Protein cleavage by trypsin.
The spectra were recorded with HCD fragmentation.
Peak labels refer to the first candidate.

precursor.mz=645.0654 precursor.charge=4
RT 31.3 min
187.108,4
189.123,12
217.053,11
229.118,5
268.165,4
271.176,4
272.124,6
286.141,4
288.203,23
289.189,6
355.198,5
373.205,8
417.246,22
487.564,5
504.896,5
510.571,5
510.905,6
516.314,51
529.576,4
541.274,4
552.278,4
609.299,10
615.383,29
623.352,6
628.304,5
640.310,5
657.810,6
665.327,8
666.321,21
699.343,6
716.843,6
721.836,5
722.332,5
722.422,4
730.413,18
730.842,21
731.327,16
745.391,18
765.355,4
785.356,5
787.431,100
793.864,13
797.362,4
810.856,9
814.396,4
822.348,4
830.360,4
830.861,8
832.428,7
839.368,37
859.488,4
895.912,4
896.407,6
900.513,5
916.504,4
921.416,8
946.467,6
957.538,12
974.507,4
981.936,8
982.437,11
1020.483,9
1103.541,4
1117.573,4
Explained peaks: b3++ at 187.108, internal VE at 229.118, y2-NH3 at 271.176, internal GDV at 272.124, internal IGD at 286.141, y2 at 288.203, b3-H2O at 355.198, b3 at 373.205, y3 at 417.246, b12+++ at 487.564, y4 at 516.314, b9++ at 552.278, b10++ at 609.299, y5 at 615.383, b5 at 623.352, b11-NH3++ at 657.810, b11++ at 666.321, b12-H2O++ at 721.836, b12-NH3++ at 722.332, b6 at 722.422, y6 at 730.413, b12++ at 730.842, y7 at 787.431, y14-NH3++ at 793.864, b13++ at 810.856, b14-H2O++ at 830.360, b14-NH3++ at 830.861, b14++ at 839.368, b15++ at 895.912, b15++ iso1 at 896.407, y8 at 900.513, y9 at 957.538, b8 at 974.507, b17++ at 981.936, b17++ iso1 at 982.437, b9 at 1103.541, y10 at 1117.573
Putative peptide: TTK[Acetyl]LHVHDENNEC[Carbamidomethyl]GIGDVVEIR
Estimated probability: 80%
Other contenders: [Acetyl]-TTKLHVHDENNEC[Carbamidomethyl]GIGDVVEIR 5%
The site of the modification is ambiguous.